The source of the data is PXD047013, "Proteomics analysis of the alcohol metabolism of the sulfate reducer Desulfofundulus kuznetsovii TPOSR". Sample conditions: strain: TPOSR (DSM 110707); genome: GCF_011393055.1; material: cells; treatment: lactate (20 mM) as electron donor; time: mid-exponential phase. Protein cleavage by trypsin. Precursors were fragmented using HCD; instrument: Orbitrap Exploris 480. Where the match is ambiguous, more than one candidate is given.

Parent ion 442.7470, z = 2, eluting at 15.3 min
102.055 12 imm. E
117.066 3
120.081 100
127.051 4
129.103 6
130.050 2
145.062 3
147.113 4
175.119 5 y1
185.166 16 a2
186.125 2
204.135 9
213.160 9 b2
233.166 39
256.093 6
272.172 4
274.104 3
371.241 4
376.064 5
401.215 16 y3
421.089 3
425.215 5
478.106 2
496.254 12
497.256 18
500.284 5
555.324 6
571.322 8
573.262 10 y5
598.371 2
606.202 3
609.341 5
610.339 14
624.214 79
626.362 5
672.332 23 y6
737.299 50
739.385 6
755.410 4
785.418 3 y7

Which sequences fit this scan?
1. VLVGDPER, 0.98
Probable second peptide in the scan: GSELASYR/2 at m/z 441.72, with b2 145.062, b3 274.104, y3 425.215, y4 496.254, y5 609.341